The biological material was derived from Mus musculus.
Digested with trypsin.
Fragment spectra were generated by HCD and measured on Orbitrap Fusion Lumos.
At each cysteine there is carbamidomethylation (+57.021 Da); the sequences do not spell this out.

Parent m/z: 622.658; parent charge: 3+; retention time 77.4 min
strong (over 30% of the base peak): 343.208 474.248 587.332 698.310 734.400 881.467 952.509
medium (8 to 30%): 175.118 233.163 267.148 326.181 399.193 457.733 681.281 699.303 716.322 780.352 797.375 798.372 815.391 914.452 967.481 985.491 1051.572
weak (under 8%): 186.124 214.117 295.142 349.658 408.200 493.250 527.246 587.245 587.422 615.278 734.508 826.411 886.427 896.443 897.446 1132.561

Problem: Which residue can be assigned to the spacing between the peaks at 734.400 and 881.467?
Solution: The gap is 147.067, which matches phenylalanine (F), residue mass 147.068.

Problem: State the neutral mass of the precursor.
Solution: M = (m/z − 1.00728) × 3 = 1864.952 Da.

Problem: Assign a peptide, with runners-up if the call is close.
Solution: VNGSEQTVVAFFIMPAR
Confidence in the match: 99%

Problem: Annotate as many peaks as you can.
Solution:
175.118: y1
343.208: y3
474.248: y4
587.332: y5
734.400: y6
881.467: y7
952.509: y8
1051.572: y9
214.117: b2
615.278: b6
716.322: b7
815.391: b8
914.452: b9
985.491: b10
1132.561: b11
326.181: y3-NH3
698.310: b7-H2O
797.375: b8-H2O
896.443: b9-H2O
967.481: b10-H2O
186.124: a2
267.148: internal-FF-CO
295.142: internal-FF
798.372: b8-H2O M+1